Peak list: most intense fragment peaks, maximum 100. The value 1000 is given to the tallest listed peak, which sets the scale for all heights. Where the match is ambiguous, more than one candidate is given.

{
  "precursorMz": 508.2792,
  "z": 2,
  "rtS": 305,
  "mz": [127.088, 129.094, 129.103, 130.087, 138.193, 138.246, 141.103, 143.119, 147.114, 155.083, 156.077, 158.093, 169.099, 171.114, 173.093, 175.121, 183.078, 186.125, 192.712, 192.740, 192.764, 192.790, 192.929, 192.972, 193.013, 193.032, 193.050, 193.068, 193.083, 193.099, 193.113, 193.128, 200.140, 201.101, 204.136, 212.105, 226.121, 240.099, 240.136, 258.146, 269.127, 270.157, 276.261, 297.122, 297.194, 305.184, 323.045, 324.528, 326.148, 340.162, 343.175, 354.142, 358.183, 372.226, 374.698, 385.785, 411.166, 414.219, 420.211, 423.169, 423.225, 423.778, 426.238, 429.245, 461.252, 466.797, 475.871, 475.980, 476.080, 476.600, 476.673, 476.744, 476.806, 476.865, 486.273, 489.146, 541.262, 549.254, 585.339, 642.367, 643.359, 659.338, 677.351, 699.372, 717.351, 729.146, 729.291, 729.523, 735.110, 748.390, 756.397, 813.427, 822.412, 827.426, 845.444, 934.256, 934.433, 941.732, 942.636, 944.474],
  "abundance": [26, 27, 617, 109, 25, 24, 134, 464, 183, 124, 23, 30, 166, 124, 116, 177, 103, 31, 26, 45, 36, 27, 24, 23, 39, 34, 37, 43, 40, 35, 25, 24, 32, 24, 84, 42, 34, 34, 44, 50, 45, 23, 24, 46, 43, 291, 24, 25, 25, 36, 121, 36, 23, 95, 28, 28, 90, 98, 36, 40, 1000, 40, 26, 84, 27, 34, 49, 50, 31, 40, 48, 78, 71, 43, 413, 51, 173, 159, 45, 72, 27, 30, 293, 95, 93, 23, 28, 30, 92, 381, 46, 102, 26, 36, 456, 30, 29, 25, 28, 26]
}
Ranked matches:
#1 GLPAKEDTGK (99%)
PTMs: none
Monoisotopic mass: 1014.5346 Da
Error: +9.1 ppm
Backbone bonds with an ion: 8 of 9
Protein match: Condensin-2 complex subunit G2 (NCAPG2, Q86XI2)
Protein positions: 155-164
Species: Homo sapiens
Precursor neutral mass: 1014.544 Da
Fragment assignments:
y1 +K	147.11
y2 +G	204.14
y3 +T	305.18
y4 +D	420.21
y5 +E	549.25
y6 +K	677.35
y7 +A	748.39
y7^2	374.70
y8 +P	845.44
y8^2	423.23
b2 +GL	171.11
y1-18	129.10
y1-17	130.09
y2-18	186.13
y6-18	659.34
y8-18	827.43
y8-18^2	414.22
a2	143.12
internal PA-28	141.10
internal PA	169.10
internal AK	200.14
internal KE-18	240.14
internal KE	258.15
internal PAK	297.19
internal PAKE	426.24
internal PAKED	541.26
Probable second peptide in the scan: EAGGGGVGGPGAK, charge 2, m/z 507.26; its peaks: y4 372.23, y6 486.27, y7 585.34, y8 642.37, y11 813.43

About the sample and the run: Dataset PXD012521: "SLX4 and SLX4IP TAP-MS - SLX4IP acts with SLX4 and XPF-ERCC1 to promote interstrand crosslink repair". Organism(s): Homo sapiens. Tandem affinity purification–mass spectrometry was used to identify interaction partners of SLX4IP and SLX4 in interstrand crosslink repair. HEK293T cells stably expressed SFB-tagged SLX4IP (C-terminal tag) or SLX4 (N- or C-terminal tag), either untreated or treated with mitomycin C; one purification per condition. Digestion was done with trypsin. Instrument and fragmentation method: Q Exactive, HCD.